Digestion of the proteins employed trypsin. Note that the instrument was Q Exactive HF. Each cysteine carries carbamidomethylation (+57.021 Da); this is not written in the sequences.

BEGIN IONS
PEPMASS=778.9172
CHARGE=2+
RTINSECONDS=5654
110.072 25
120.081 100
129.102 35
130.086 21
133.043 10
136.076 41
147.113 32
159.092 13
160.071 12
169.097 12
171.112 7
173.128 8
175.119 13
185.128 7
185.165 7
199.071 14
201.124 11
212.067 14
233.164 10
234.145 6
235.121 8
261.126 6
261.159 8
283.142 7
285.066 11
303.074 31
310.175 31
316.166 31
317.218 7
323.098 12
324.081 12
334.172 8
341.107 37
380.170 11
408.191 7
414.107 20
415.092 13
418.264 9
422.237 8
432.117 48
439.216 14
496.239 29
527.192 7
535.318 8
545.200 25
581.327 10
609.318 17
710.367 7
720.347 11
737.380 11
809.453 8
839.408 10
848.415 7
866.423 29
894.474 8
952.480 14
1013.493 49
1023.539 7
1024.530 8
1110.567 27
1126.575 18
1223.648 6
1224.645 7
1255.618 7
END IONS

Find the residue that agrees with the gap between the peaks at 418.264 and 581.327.
A gap of 163.063 fits tyrosine (Y), residue mass 163.063.

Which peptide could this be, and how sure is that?
  VSFLSALEEYTK[Acetyl]K (90%)

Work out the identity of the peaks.
120.081 imm(F), 136.076 imm(Y), 129.102 y_1-18, 147.113 y_1, 316.166 b_3-18, 1110.567 y_9, 130.086 y_1-17, 952.480 y_7, 169.097 b_2-18, 581.327 y_4, 839.408 y_6, 418.264 y_3, 334.172 b_3, 710.367 y_5, 1224.645 y_10+i, 317.218 y_2, 1023.539 y_8, 1223.648 y_10

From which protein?
Apolipoprotein A-I (APOA1, P02647), residues 251 to 263.

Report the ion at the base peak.
The ion imm(F) accounts for m/z 120.081: the immonium ion of phenylalanine.